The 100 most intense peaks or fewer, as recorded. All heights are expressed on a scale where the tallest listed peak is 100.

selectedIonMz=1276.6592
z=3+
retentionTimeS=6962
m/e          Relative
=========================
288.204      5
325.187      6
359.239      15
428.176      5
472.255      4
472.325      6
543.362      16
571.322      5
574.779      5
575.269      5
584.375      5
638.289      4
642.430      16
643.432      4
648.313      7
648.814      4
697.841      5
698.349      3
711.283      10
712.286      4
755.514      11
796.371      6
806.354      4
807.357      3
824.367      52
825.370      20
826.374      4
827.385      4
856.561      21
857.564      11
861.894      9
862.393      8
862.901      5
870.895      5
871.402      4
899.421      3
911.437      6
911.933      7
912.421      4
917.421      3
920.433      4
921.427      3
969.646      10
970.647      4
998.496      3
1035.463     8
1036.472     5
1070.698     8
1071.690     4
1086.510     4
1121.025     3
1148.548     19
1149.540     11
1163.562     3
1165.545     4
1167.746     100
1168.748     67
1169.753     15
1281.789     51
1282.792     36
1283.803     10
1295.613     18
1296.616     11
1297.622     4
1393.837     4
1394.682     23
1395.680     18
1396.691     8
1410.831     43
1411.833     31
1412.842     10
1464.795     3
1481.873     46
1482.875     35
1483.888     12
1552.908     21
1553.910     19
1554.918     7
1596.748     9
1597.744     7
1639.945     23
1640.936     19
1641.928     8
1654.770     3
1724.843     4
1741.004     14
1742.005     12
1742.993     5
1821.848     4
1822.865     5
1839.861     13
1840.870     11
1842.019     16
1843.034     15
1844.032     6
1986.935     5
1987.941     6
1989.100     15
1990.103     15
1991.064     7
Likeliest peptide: WGQSHDIPNLFVSDGSVFTTSAAENPTLTIVALAIR
Assignment confidence: secure, 99%
Bond coverage: 26 of 35; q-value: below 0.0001; Source protein: Glucose-methanol-choline oxidoreductase (Pden_4710, A1BB77); Residues: 477-512; Precursor neutral mass: 3826.956 Da; Stretches of unproven order: W1-D6, P8-N9, S13-D14, G15-S16, I35-R36
Fragment matches:
1167.746  y11
1168.748  y11 isotope
824.367  b7
1281.789  y12
1481.873  y14
1410.831  y13
1282.792  y12 isotope
1482.875  y14 isotope
1411.833  y13 isotope
1394.682  b12
1639.945  y16
1552.908  y15
856.561  y8
825.370  b7 isotope
1553.910  y15 isotope
1148.548  b10
1640.936  y16 isotope
1295.613  b11
1395.680  b12 isotope
543.362  y5
1842.019  y18
642.430  y6
1169.753  y11 2nd isotope
1989.100  y19
359.239  y3
1990.103  y19 isotope
1843.034  y18 isotope
1741.004  y17
1839.861  b17
1742.005  y17 isotope
1483.888  y14 2nd isotope
1840.870  b17 isotope
857.564  y8 isotope
1296.616  b11 isotope
755.514  y7
969.646  y9
1283.803  y12 2nd isotope
1412.842  y13 2nd isotope
711.283  b6
1596.748  b14
861.894  b16-H2O++
1035.463  b9
1070.698  y10
862.393  b16-H2O++ isotope
1641.928  y16 2nd isotope
1396.691  b12 2nd isotope
1597.744  b14 isotope
911.933  b17-NH3++
1554.918  y15 2nd isotope
648.313  b11++
1987.941  b18 isotope
472.325  y4
325.187  int IPN
796.371  a7
1844.032  y18 2nd isotope
911.437  b17-H2O++
574.779  b10++
1986.935  b18
697.841  b12++
870.895  b16++
288.204  y2
584.375  y11++
571.322  int PNLFV
1036.472  b9 isotope
862.901  b16-H2O++ 2nd isotope
1822.865  b17-H2O isotope
826.374  b7 2nd isotope
648.814  b11++ isotope
472.255  int PNLF
827.385  b7 3rd isotope
871.402  b16++ isotope
970.647  y9 isotope
806.354  b7-H2O
1821.848  b17-H2O
920.433  b17++
712.286  b6 isotope
1165.545  b22-NH3++
1297.622  b11 2nd isotope
643.432  y6 isotope
1086.510  b20-NH3++
698.349  b12++ isotope
807.357  b7-H2O isotope

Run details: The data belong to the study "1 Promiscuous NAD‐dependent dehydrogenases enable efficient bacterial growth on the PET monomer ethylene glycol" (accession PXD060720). The analysed material came from Paracoccus denitrificans SD1. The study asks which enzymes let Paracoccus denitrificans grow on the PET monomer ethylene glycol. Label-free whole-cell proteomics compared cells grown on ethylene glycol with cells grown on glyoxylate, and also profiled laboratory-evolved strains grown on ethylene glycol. Sample details: material: cells. The enzyme used for digestion was trypsin. Note that the data were acquired on Orbitrap Exploris 480 with HCD fragmentation.